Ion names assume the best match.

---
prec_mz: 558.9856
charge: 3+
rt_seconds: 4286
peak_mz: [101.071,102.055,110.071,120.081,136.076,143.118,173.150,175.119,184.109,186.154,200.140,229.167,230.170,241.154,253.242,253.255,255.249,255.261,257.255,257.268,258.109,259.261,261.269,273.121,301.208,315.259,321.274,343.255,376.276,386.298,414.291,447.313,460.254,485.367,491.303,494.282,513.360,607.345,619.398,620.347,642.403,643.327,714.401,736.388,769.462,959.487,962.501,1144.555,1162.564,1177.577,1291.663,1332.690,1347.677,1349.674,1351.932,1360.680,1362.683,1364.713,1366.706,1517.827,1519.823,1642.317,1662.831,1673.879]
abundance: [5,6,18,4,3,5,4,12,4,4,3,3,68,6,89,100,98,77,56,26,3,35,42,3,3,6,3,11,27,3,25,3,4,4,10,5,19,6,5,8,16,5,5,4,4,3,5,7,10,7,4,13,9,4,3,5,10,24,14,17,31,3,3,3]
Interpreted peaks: imm. Q = 101.071, imm. E = 102.055, whole tag = 230.170, a1 = 315.259, b1 = 343.255, y1 = 376.276, a2 = 386.298, b2 = 414.291, a3 = 485.367, y2 = 491.303, b3 = 513.360, y3 = 620.347, b4 = 642.403, y9 = 1332.690
Hits:
* [TMT6plex]-LAVEQEREDK[TMT6plex] | good, 90%
Mods: a TMT 6/10/11-plex tag on the N-terminus and a TMT 6/10/11-plex tag on K10
Elemental formula: C66[13C]8H125N17[15N]2O24
Share of listed intensity explained: 22%
From protein: DDRGK domain-containing protein 1 (MGAL_10B011146, A0A8B6H208)
Location: 116-125
Taxon: Mytilus galloprovincialis
Neutral mass: 1673.935 Da

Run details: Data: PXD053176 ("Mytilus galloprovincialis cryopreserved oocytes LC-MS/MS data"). organism=Mytilus galloprovincialis. The peptides come from proteins digested with trypsin. MS/MS acquired on LTQ Orbitrap Elite.